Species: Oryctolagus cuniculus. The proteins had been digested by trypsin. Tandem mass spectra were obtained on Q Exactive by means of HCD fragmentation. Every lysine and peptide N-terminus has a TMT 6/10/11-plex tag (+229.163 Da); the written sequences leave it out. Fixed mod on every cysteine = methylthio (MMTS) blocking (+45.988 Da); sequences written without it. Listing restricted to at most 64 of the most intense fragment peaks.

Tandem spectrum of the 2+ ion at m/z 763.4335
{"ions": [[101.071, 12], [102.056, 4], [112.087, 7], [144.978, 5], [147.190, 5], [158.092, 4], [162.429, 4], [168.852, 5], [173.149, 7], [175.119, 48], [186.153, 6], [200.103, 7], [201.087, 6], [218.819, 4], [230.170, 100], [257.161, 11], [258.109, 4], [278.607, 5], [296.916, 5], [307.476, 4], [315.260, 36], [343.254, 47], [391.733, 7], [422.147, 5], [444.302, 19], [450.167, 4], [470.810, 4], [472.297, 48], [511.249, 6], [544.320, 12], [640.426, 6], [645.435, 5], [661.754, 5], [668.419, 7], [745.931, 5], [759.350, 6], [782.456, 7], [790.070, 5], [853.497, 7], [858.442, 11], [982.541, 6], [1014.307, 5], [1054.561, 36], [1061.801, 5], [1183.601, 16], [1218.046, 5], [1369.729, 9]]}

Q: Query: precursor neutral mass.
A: Subtract 1.00728 from the m/z and multiply the result by 2: 1524.852 Da.

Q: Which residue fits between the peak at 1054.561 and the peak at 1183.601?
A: The interval measures 129.040 and matches glutamate (E), residue mass 129.043.

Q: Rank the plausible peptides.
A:
1. LEPVGGAEAQAVR 99%

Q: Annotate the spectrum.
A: 175.119 y1 | 544.320 y5 | 858.442 y9 | 1054.561 y11 | 1183.601 y12 | 343.254 b1 | 472.297 b2 | 668.419 b4 | 782.456 b6 | 853.497 b7 | 982.541 b8 | 158.092 y1-17 | 257.161 y2-17 | 315.260 a1 | 444.302 a2 | 640.426 a4 | 200.103 internal-AQ | 201.087 internal-AE | 258.109 internal-GAE | 511.249 internal-PVGGAE | 101.071 immonium Q | 102.056 immonium E | 112.087 immonium R-17 | 230.170 intact tag

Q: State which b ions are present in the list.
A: b1, b2, b4, b6, b7 and b8.

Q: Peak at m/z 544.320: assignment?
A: Peak m/z 544.320 -> y5: the last 5 residues (AQAVR), charge 1+.

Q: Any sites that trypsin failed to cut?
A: There are none.

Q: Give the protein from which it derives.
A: Filamin C (FLNC, A0A5F9DNN5), residues 918 to 930.